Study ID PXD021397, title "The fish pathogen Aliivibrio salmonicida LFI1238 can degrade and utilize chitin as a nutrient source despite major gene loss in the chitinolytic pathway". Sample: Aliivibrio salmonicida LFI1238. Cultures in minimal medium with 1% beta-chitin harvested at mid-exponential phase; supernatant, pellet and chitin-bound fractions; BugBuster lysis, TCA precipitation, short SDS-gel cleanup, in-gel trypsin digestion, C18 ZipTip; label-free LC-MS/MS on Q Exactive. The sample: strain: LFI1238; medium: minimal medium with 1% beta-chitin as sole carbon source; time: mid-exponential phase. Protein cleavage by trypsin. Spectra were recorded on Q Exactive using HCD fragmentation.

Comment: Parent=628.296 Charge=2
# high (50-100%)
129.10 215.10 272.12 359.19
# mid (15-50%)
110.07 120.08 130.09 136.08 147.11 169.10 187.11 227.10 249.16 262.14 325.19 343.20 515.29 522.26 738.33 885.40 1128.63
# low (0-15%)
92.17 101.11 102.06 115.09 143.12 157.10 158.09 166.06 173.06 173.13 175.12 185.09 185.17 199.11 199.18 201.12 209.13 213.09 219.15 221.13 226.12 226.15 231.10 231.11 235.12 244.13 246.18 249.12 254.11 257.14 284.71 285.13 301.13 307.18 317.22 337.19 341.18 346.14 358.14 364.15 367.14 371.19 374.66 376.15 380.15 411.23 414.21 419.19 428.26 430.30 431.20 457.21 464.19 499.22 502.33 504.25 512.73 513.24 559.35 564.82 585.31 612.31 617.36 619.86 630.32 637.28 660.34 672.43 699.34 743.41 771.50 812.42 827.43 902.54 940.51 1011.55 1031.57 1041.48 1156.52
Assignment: VDGVFTDYPDK, 99%
Modifications: none; Monoisotopic mass: 1254.5768 Da; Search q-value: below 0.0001; Species: Aliivibrio salmonicida; Observed mass: 1254.577 Da; Order not shown by the fragments: none
Labelled peaks:
101.11	K immonium
120.08	F immonium
129.10	y1-H2O
130.09	y1-NH3
136.08	Y immonium
147.11	y1
157.10	int. GV
173.06	int. DG
185.09	int. PD-CO
187.11	a2
213.09	int. PD
215.10	b2
221.13	int. FT-CO
231.11	int. FT-H2O
244.13	a3
249.12	int. FT
254.11	b3-H2O
262.14	y2
272.12	b3
341.18	y3-H2O
343.20	a4
346.14	int. FTD-H2O
359.19	y3
364.15	int. FTD
371.19	b4
376.15	int. DYP
380.15	int. TDY
419.19	int. DGVF
504.25	y4-H2O
512.73	y9-NH3^2
513.24	y9-NH3^2 isotope
522.26	y4
637.28	y5
738.33	y6
885.40	y7
1041.48	y9
1156.52	y10
Apparently also in the isolation window: LYHFPHGGDLIDSPGVR, charge 3, m/z 627.32; its peaks: y1 175.12, b3 414.21, y4 428.26, y5 515.29, y6 630.32, y7 743.41